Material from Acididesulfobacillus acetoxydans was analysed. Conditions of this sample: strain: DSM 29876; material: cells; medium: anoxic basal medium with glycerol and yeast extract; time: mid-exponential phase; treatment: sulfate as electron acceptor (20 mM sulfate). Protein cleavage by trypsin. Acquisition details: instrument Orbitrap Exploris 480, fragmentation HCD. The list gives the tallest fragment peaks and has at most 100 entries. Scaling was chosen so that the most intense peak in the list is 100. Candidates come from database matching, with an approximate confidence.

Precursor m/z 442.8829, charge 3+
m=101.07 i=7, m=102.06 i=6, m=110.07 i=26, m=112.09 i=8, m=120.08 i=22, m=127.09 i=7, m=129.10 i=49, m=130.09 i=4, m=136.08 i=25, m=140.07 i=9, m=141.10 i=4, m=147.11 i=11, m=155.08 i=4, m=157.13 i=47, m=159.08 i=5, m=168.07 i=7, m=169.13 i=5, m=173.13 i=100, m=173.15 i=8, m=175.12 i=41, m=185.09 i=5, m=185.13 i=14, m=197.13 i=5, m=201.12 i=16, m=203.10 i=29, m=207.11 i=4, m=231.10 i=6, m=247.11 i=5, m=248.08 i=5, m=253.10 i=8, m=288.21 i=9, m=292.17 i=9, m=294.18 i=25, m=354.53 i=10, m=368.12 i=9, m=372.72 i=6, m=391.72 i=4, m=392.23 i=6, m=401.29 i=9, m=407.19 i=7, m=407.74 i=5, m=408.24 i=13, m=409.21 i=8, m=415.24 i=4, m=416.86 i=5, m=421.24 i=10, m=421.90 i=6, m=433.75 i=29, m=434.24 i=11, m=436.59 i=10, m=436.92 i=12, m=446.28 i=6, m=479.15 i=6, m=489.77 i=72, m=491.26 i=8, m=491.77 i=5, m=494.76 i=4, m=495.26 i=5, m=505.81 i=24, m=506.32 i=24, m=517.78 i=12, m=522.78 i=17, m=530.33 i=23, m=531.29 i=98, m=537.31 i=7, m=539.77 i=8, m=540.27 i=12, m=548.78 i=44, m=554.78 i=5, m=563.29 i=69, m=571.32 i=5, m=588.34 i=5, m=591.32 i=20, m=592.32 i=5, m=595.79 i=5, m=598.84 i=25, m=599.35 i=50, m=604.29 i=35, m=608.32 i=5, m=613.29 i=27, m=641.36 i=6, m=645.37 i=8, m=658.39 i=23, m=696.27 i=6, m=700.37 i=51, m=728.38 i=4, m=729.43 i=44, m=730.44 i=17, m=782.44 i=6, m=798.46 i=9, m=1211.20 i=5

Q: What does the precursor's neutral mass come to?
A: Neutral mass: 1325.627 Da; formula: (m/z − 1.00728) × 3.

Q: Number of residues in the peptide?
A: 11 residues long.

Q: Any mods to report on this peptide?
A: Modifications to report: none.

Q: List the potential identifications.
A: TEDDHAQELLR
Chance of being right: 99%

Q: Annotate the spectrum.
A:
ion	m/z
y9^2	548.78
y6	729.43
y1	175.12
y10-18^2	604.29
y7^2	433.75
a2	203.10
y10^2	613.29
imm(H)	110.07
y5	658.39
y4	530.33
y9-17^2	540.27
y2	288.21
y3	401.29
internal DDH	368.12
imm(R-17)	112.09
y8^2	491.26
y9-18^2	539.77
imm(Q)	101.07
imm(E)	102.06
b2	231.10
y5-17	641.36

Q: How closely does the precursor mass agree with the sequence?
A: Calculated m/z 442.8810 implies an error of +4.3 ppm.